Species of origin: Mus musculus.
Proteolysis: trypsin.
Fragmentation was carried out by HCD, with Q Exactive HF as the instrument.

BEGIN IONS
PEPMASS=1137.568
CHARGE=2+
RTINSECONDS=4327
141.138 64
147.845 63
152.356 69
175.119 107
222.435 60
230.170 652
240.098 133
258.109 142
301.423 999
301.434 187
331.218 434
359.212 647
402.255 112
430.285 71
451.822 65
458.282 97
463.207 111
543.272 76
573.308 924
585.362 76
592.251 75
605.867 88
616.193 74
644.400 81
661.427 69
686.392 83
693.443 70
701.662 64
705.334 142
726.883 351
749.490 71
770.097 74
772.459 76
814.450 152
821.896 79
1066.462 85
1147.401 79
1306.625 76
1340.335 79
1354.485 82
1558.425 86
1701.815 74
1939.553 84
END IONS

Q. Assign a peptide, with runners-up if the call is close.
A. [TMT6plex]-EVDLQQEQIQELEQC[Carbamidomethyl]R
Confidence: very high, 99%

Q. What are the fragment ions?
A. {"175.119": "y1", "463.207": "y3", "592.251": "y4", "705.334": "y5", "1701.815": "y13", "359.212": "b1", "458.282": "b2", "573.308": "b3", "686.392": "b4", "814.450": "b5", "331.218": "a1", "430.285": "a2", "240.098": "internal-QE-18", "258.109": "internal-QE", "230.170": "tag ion"}

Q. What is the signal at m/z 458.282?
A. It is b2 at m/z 458.282: the first 2 residues (EV), charge 1+.

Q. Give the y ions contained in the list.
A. y1, y3, y4, y5 and y13.

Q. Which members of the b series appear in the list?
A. b1, b2, b3, b4 and b5.

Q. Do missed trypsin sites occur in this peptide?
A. There are none.